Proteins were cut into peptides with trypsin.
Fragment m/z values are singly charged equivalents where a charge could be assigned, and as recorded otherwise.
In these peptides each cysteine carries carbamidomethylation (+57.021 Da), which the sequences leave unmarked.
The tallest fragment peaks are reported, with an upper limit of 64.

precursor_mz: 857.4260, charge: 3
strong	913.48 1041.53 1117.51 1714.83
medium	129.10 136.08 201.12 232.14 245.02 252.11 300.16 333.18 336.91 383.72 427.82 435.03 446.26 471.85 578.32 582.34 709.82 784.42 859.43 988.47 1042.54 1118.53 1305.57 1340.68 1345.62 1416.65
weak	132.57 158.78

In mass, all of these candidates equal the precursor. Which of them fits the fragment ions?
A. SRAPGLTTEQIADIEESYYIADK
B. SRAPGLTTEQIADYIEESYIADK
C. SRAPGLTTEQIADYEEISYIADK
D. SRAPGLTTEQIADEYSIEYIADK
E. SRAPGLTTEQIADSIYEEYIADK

A: SRAPGLTTEQIADIEESYYIADK.

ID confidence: confident
Annotation: {"129.10": "y1-18", "136.08": "Y immonium", "333.18": "y3", "383.72": "b8-18^2", "446.26": "y4", "582.34": "b6", "784.42": "b8", "859.43": "y7", "913.48": "b9", "988.47": "y8", "1041.53": "b10", "1117.51": "y9", "1340.68": "b13", "1345.62": "y11", "1416.65": "y12"}